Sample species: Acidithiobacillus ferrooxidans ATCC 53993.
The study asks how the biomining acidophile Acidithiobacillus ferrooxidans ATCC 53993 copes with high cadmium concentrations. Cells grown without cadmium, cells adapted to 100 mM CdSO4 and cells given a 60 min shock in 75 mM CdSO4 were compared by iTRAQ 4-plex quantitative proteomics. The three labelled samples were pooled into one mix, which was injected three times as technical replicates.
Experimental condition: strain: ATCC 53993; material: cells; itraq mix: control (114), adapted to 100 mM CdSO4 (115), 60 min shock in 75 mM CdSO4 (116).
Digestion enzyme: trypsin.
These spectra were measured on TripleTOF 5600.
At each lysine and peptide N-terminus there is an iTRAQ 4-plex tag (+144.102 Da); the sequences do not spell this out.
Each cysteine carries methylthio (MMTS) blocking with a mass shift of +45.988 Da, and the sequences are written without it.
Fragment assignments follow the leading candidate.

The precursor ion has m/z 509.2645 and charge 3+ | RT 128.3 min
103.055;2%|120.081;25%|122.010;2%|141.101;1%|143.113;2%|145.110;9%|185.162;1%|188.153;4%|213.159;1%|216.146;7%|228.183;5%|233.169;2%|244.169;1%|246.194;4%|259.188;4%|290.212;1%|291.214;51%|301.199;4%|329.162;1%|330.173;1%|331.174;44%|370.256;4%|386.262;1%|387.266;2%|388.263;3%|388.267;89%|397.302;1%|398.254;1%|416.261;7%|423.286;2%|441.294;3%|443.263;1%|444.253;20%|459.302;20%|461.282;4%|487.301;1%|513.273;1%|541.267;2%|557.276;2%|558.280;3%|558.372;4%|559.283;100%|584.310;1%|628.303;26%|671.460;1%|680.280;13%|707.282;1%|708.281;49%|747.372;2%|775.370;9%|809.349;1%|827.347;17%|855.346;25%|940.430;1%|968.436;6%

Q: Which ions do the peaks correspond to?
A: y1 291.214, y2 388.267, y3 459.302, y4 558.372, y5 671.460, b1 216.146, b2 331.174, b3 444.253, b4 559.283, b5 708.281, b6 855.346, b7 968.436, y2-H2O 370.256, y3-H2O 441.294, b4-H2O 541.267, a1 188.153, a3 416.261, internal-LV 213.159, imm(F) 120.081, intact tag 145.110

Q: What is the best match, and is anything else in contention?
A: ADLDCFLVAPK (confidence 0.99)

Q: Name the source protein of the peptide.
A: Ketol-acid reductoisomerase (NADP(+)) (ilvC, B5EP52), residues 120 to 130.

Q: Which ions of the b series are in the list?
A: b1, b2, b3, b4, b5, b6 and b7.

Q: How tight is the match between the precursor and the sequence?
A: Error in ppm: -13.6 (calculated m/z 509.2714).